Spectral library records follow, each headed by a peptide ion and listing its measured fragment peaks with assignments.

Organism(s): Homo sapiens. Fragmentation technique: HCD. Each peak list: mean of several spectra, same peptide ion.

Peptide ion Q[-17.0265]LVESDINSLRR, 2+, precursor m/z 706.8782
175.120|18 "y1"
229.119|5 "internal-VE"
243.135|2
246.157|8
296.198|5 "a3"
314.195|3 "y2-17"
323.195|2
324.193|12 "b3"
332.110|3 "internal-ESD"
379.737|100 "y6^2+"
384.729|2
427.281|2 "y3-17"
428.246|2 "y7-18^2+"
437.250|4 "y7^2+"
453.237|8 "b4"
480.767|40 "y8^2+"
514.312|5 "y4-17"
536.775|2 "y9-17^2+"
545.289|6 "y9^2+"
586.312|2 "y10-17^2+"
594.822|5 "y10^2+"
628.356|11 "y5-17"
645.380|3 "y5"
655.297|4 "b6"
685.873|6
689.368|2
691.876|4
697.879|32 "precursor-18^2+"
698.370|14 "precursor-17^2+"
701.365|4
704.993|16
712.462|4
741.440|4 "y6-17"
758.465|2 "y6"
856.466|5 "y7-17"
934.402|3
943.500|9 "y8-17"
1072.547|5 "y9-17"
1238.645|9 "b11"
1256.651|5
Confidence: secure, 99%

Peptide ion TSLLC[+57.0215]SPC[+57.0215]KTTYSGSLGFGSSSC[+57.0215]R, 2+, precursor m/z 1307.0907
133.043|9 "imm. C(cam)"
175.119|13 "y1"
189.087|11 "b2"
258.091|14 "internal-PC[+57.0215]"
274.122|11 "internal-LC[+57.0215]"
284.161|88 "b3-18"
302.172|50 "b3"
335.151|11 "y2"
371.194|8
386.150|28
387.261|15 "a4"
397.245|9 "b4-18"
415.256|31 "b4"
422.180|17 "y3"
440.215|14
444.193|10
466.267|10
469.186|10
473.182|8
484.278|8
487.198|16
509.215|24 "y4"
531.224|7
570.234|8
596.247|20 "y5"
626.299|10
644.307|8 "b6-18"
653.268|82 "y6"
662.320|7 "b6"
800.337|28 "y7"
857.358|100 "y8"
967.910|9
970.443|27 "y9"
976.419|21
1020.439|7
1057.475|17 "y10"
1114.496|45 "y11"
1201.528|58 "y12"
1364.593|20 "y13"
1465.638|13 "y14"
Confidence: secure, 99%

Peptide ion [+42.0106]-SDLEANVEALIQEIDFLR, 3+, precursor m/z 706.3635
102.055|14 "a1"
175.119|19 "y1"
227.066|7 "b2-18"
229.119|9 "internal-DL"
242.150|13 "internal-IQ"
243.135|9 "internal-LE"
245.077|25 "b2"
258.109|9 "internal-QE"
288.204|9 "y2"
314.172|8 "internal-LEA"
340.151|8 "b3-18"
358.161|16 "b3"
386.181|8
414.199|15 "internal-EANV"
435.272|39 "y3"
450.702|22
451.741|15 "y7-18^2+"
469.192|13 "b4-18"
486.219|10 "internal-QEID"
487.203|21 "b4"
540.230|9 "b5-18"
550.299|35 "y4"
558.242|23 "b5"
655.260|7 "b6-17"
663.384|46 "y5"
672.284|32 "b6"
753.343|13 "b7-18"
754.331|9 "b7-17"
771.353|57 "b7"
792.426|64 "y6"
883.372|8 "b8-17"
900.397|17 "b8"
902.476|13 "y7-18"
903.461|31 "y7-17"
920.485|100 "y7"
954.412|9 "b9-17"
971.433|19 "b9"
1033.570|47 "y8"
1146.653|15 "y9"
1217.690|11 "y10"
Confidence: secure, 99%

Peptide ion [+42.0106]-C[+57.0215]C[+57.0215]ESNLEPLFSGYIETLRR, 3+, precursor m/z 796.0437
133.043|5 "imm. C(cam)"
163.051|16
175.054|18 "a1"
175.119|13 "y1"
181.061|12
183.150|5 "internal-PL-28"
202.065|11
211.145|5 "internal-PL"
220.075|12
254.060|13
272.071|10
335.085|9 "a2"
345.069|10 "b2-18"
363.080|13 "b2"
401.113|11
426.226|5
492.123|16 "b3"
545.354|4 "y4"
547.804|4 "y9^2+"
555.268|6
561.144|4 "b4-18"
612.286|7
621.338|8 "y10^2+"
717.894|7 "y12-17^2+"
726.406|100 "y12^2+"
773.335|4
781.921|14 "y13-18^2+"
790.927|38 "y13^2+"
806.284|7 "b6"
847.469|33 "y14^2+"
847.971|39 "y14^2+ iso1"
895.977|5 "y15-17^2+"
904.492|28 "y15^2+"
939.496|9 "y16-17^2+"
948.007|60 "y16^2+"
1003.524|12 "y17-18^2+"
1004.023|17 "y17-17^2+"
1012.529|38 "y17^2+"
1084.543|5
1092.548|10 "y18^2+"
Confidence: secure, 99%